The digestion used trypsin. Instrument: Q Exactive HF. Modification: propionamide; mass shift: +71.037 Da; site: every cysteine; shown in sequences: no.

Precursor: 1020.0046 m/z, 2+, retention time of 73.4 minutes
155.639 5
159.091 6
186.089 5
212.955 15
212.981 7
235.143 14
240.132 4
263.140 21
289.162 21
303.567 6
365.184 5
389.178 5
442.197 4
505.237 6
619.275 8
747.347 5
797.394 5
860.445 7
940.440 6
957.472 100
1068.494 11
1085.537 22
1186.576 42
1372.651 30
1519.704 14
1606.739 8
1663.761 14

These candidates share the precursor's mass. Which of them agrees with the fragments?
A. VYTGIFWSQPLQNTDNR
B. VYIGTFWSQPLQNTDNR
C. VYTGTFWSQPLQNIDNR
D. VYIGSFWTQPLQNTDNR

D

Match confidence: confident, 99%
Fragment ions: 159.091 (imm(W)); 235.143 (a2); 263.140 (b2); 289.162 (y2); 505.237 (y4); 619.275 (y5); 747.347 (y6); 940.440 (y8-NH3); 957.472 (y8); 1068.494 (y9-NH3); 1085.537 (y9); 1186.576 (y10); 1372.651 (y11); 1519.704 (y12); 1606.739 (y13); 1663.761 (y14)